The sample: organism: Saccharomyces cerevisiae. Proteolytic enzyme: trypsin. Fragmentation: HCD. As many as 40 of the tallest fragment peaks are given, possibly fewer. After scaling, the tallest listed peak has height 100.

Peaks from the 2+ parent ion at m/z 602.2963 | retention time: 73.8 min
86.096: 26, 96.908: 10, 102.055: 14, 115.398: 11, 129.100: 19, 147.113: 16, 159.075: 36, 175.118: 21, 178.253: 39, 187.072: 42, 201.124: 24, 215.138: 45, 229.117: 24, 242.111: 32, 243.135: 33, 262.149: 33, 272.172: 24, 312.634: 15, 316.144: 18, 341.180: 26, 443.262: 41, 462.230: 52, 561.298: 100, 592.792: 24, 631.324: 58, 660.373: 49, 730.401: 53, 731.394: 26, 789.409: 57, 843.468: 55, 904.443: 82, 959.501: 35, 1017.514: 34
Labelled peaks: 175.12 y1, 262.15 y2, 462.23 y4, 561.30 y5, 660.37 y6, 789.41 y7, 904.44 y8, 1017.51 y9, 187.07 b2, 159.08 a2, 201.12 int(LD-CO), 215.14 int(EL-CO), 229.12 int(LD), 243.14 int(EL), 86.10 imm. L/I, 102.06 imm. E
Possible peptides:
- GELDEVVAESR, high, 99%
Modifications: none
Stretches of unproven order: G1-E2, A8-E9